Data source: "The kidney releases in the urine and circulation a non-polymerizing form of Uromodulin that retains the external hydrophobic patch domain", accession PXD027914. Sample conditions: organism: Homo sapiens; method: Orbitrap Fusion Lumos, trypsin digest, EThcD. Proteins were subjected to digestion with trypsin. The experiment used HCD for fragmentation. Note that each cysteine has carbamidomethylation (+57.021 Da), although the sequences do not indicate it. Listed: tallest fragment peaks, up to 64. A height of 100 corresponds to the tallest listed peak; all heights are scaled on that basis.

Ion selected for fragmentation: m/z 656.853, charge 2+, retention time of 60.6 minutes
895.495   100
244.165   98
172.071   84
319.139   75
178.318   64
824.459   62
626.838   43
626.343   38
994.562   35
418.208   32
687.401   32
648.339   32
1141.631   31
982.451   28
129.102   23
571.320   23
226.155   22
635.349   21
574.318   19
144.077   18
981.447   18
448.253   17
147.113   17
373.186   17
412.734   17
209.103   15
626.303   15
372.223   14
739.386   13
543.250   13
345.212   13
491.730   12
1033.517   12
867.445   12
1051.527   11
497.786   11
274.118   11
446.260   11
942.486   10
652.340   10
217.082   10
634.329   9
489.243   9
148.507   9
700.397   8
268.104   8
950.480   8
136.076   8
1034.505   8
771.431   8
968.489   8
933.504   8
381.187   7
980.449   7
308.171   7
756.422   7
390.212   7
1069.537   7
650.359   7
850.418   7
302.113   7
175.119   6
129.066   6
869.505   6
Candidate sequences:
1) [Carbamyl]-QFVAHLQTTPK - 0.90
Modified residues: carbamylation on the N-terminus; Chemical formula: C59H93N17O17; Calculated monoisotopic mass: 1311.6935 Da; Bonds covered: 10 of 10; Stretches of unproven order: none
What each peak is: 129.10 y1-H2O | 144.08 a1 | 147.11 y1 | 172.07 b1 | 209.10 internal-AH | 226.16 y2-H2O | 244.17 y2 | 302.11 b2-NH3 | 308.17 internal-VAH | 319.14 b2 | 345.21 y3 | 390.21 a3 | 412.73 y7 2+ | 418.21 b3 | 446.26 y4 | 448.25 y8 2+ | 489.24 b4 | 497.79 y9 2+ | 571.32 y10 2+ | 574.32 y5 | 626.30 b5 | 648.34 precursor-NH3 2+ | 687.40 y6 | 739.39 b6 | 824.46 y7 | 850.42 b7-NH3 | 867.45 b7 | 895.50 y8 | 950.48 b8-H2O | 968.49 b8 | 994.56 y9 | 1051.53 b9-H2O | 1069.54 b9 | 1141.63 y10